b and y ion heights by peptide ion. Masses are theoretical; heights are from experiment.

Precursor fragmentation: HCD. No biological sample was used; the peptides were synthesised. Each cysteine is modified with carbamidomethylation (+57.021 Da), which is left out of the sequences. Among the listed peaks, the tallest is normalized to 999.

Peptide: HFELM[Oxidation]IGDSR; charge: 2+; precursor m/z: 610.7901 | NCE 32
175.119 : 53 (y1)
262.151 : 999 (y2)
285.135 : 715 (b2)
337.652 : 4 (b5 2+)
347.663 : 3 (y6 2+)
377.178 : 15 (y3)
404.205 : 10 (y7 2+)
414.177 : 153 (b3)
434.199 : 92 (y4)
527.261 : 98 (b4)
542.261 : 18 (y9 2+)
547.283 : 101 (y5)
674.297 : 62 (b5)
694.319 : 70 (y6)
787.381 : 24 (b6)
807.403 : 116 (y7)
844.402 : 9 (b7)
936.445 : 295 (y8)
959.429 : 95 (b8)
1083.514 : 220 (y9)

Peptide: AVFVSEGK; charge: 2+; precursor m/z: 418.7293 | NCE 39
147.113 : 179 (y1)
171.113 : 307 (b2)
204.134 : 999 (y2)
333.177 : 182 (y3)
420.209 : 829 (y4)
519.277 : 251 (y5)
666.346 : 261 (y6)

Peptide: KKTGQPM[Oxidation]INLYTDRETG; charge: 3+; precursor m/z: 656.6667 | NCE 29
129.102 : 166 (b2 2+)
177.087 : 43 (y2)
257.197 : 42 (b2)
320.692 : 26 (b6 2+)
339.656 : 18 (y6 2+)
358.245 : 21 (b3)
394.210 : 176 (b7 2+)
421.188 : 45 (y7 2+)
450.752 : 152 (b8 2+)
462.231 : 103 (y4)
507.774 : 339 (b9 2+)
543.325 : 241 (b5)
564.316 : 257 (b10 2+)
577.258 : 160 (y5)
640.378 : 14 (b6)
645.847 : 76 (b11 2+)
678.305 : 778 (y6)
713.338 : 182 (y12 2+)
787.413 : 115 (b7)
841.369 : 999 (y7)
896.457 : 30 (b15 2+)
900.497 : 51 (b8)
920.449 : 20 (y16 2+)
954.453 : 387 (y8)
1014.540 : 49 (b9)
1068.496 : 331 (y9)
1127.624 : 32 (b10)
1181.580 : 87 (y10)

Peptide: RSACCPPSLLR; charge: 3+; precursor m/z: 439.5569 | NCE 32
158.092 : 38 (b3 2+)
175.119 : 249 (y1)
238.108 : 119 (b4 2+)
244.140 : 34 (b2)
288.203 : 55 (y2)
293.190 : 115 (y5 2+)
315.178 : 207 (b3)
318.123 : 12 (b5 2+)
341.716 : 229 (y6 2+)
401.287 : 71 (y3)
475.208 : 459 (b4)
488.319 : 272 (y4)
571.776 : 28 (b10 2+)
585.372 : 999 (y5)
635.239 : 355 (b5)
682.425 : 590 (y6)
842.455 : 19 (y7)

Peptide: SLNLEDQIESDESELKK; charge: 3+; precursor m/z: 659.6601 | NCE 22
147.113 : 9 (y1)
201.123 : 230 (b2)
275.208 : 5 (y2)
315.166 : 92 (b3)
367.208 : 3 (y6 2+)
388.292 : 3 (y3)
428.250 : 35 (b4)
468.238 : 6 (y8 2+)
532.759 : 7 (y9 2+)
557.293 : 11 (b5)
589.301 : 8 (y10 2+)
604.366 : 4 (y5)
653.330 : 25 (y11 2+)
672.320 : 3 (b6)
710.844 : 102 (y12 2+)
733.409 : 10 (y6)
775.365 : 291 (y13 2+)
800.378 : 6 (b7)
831.907 : 239 (y14 2+)
848.436 : 6 (y7)
888.929 : 999 (y15 2+)
935.468 : 23 (y8)
945.471 : 6 (y16 2+)
1064.511 : 23 (y9)
1177.595 : 8 (y10)
1420.680 : 2 (y12)
1549.723 : 2 (y13)

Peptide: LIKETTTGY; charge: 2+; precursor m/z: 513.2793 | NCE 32
182.081 : 999 (y1)
227.175 : 129 (b2)
239.103 : 510 (y2)
340.150 : 80 (y3)
484.313 : 50 (b4)
542.246 : 20 (y5)
686.408 : 34 (b6)
799.383 : 592 (y7)
844.477 : 34 (b8)
912.467 : 109 (y8)